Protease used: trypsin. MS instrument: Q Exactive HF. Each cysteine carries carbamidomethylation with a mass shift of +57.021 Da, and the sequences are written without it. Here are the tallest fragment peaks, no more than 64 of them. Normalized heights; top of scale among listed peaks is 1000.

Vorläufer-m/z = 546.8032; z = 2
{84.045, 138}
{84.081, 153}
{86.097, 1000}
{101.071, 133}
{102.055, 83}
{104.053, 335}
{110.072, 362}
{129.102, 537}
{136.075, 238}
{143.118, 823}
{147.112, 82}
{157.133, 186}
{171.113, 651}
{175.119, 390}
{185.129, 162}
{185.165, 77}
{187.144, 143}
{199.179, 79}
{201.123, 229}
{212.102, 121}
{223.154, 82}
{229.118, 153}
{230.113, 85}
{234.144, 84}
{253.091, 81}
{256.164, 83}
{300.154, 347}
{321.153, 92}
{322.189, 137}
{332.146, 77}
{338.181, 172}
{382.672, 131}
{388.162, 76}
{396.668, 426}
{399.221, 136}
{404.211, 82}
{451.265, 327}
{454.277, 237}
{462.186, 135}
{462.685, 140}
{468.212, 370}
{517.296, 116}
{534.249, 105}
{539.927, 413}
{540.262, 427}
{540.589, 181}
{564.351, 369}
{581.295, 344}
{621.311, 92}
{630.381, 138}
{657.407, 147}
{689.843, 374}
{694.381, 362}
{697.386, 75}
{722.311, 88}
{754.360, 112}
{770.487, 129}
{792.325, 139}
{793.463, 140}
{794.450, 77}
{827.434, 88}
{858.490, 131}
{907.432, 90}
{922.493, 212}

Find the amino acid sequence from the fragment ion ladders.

Precursor record: m/z 546.8032 | charge 2+ | neutral mass 1091.592 Da.

y ladder as read from the C-terminus, with water plus a proton (19.018) as the base:
y1 147.112: +128.094 = K
y2 234.144: +87.032 = S
y4 468.212: +234.068 = a gap that may be M(+15.99) + S (this step gives no order)
y5 581.295: +113.083 = L/I
y6 694.381: +113.086 = L/I
y8 922.493: +228.112 = a gap that may be D + L/I, or E + V, or M + P (this step gives no order)
Intact peptide (MH+) less the final y ion: 170.11 = a gap that may be A + V, or G + L/I (this step gives no order)

The b series is read from the N-terminus and starts from a proton (1.007):
b2 171.113: +170.106 = a gap that may be A + V, or G + L/I (this step gives no order)
b3 300.154: +129.041 = E
b4 399.221: +99.067 = V

So far the sequence reads {170.106}EVLL{234.068}SK, with masses in place of the unread parts. L = Leu or Ile.

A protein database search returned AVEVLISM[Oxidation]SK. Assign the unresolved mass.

Gap 170.106 -> AV (170.106)
Gap 234.068 -> SM[Oxidation] (234.067)
The peptide's calculated mass is 1091.590 Da.

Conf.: 99%
Labelled peaks: 84.05: immonium E-H2O; 84.08: immonium K-NH3; 86.10: immonium L/I; 102.06: immonium E; 104.05: immonium M; 129.10: y1-H2O; 143.12: a2; 147.11: y1; 171.11: b2; 234.14: y2; 300.15: b3; 399.22: b4; 404.21: y4-CH4SO; 468.21: y4; 517.30: y5-CH4SO; 581.30: y5; 630.38: y6-CH4SO; 694.38: y6; 858.49: y8-CH4SO; 922.49: y8